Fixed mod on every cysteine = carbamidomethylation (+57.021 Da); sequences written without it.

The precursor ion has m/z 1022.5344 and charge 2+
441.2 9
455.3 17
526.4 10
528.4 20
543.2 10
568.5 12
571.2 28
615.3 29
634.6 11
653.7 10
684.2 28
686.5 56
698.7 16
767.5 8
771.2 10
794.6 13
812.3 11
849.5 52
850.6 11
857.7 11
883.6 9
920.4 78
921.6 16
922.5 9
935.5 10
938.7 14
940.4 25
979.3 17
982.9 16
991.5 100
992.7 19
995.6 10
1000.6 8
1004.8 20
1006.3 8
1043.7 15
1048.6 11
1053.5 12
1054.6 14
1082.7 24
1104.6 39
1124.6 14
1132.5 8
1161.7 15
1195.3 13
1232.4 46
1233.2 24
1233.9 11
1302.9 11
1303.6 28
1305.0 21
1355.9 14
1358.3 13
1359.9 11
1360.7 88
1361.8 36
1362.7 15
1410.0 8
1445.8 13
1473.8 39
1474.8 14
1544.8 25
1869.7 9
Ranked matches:
1) ALAMLALGAQLAAYASSHER	0.99
Molecular formula: C89H146N26O27S
Calculated mass: 2043.0571 Da
Error: -1.4 ppm
Intensity explained: 63%
Backbone bonds with an ion: 14 of 19
From protein: HECT-type E3 ubiquitin transferase (OsJ_35924, B9GCX0)
Residues: 553-572
Residues the ladder does not order: A1-L5, H18-E19
Interpreted peaks: 441.2 y3, 528.4 y4, 615.3 y5, 686.5 y6, 849.5 y7, 920.4 y8, 991.5 y9, 1104.6 y10, 1232.4 y11, 1303.6 y12, 1360.7 y13, 1473.8 y14, 1544.8 y15, 571.2 b6, 684.2 b7, 812.3 b9, 940.4 b10, 1053.5 b11, 1124.6 b12, 935.5 b19²⁺, 794.6 b9-H2O, 543.2 a6, 850.6 y7+i, 921.6 y8+i, 1361.8 y13+i, 1474.8 y14+i

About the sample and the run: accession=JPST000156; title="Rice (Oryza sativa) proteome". Taxon: Oryza sativa. Protease: trypsin. Spectra were acquired on LTQ Orbitrap. Fragment masses are of low resolution, good to about 0.5 m/z.